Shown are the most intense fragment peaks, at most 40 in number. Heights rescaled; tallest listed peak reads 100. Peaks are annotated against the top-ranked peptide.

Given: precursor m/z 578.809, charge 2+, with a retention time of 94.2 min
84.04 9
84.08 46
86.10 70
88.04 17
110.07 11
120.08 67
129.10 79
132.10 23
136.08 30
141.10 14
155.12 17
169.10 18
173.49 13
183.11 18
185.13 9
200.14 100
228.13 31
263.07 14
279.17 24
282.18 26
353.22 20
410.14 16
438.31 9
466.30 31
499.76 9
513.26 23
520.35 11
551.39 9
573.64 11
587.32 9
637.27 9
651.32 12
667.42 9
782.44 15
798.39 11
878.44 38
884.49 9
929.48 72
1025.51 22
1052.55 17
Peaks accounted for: 132.10 [y1 +L], 279.17 [y2 +F], 520.35 [y4 +KL], 667.42 [y5 +F], 782.44 [y6 +D], 929.48 [y7 +M[Oxidation]], 228.13 [b2 +NI], 637.27 [b5 +M[Oxidation]DF], 878.44 [b7 +KL], 1025.51 [b8 +F], 513.26 [b8^2+], 200.14 [a2], 263.07 [int(M[Oxidation]D)], 410.14 [int(M[Oxidation]DF)], 84.08 [imm. K-17], 86.10 [imm. L/I], 88.04 [imm. D], 120.08 [imm. F]
Sequences that fit:
#1 NIM[Oxidation]DFKLFL, 99%
Monoisotopic mass: 1155.5998 Da
Bonds covered: 6 of 8
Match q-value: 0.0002
Protein match: Nuclear envelope integral membrane protein 2 (NEMP2, A6NFY4)
Order not shown by the fragments: N1-I2, K6-L7

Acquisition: Organism: Homo sapiens. The sample: run type: fraction series; strain: SK-N-MC expressing HLA-A*02:01; material: cells; health: Ewing sarcoma; treatment: interferon gamma; dose: 100 IU/mL; time: 24 h; extract: HLA class I peptides (bb7.2 immunoprecipitation); fraction: 9. These peptides were analyzed without prior protease digestion. Recorded with HCD fragmentation (instrument: Orbitrap Fusion).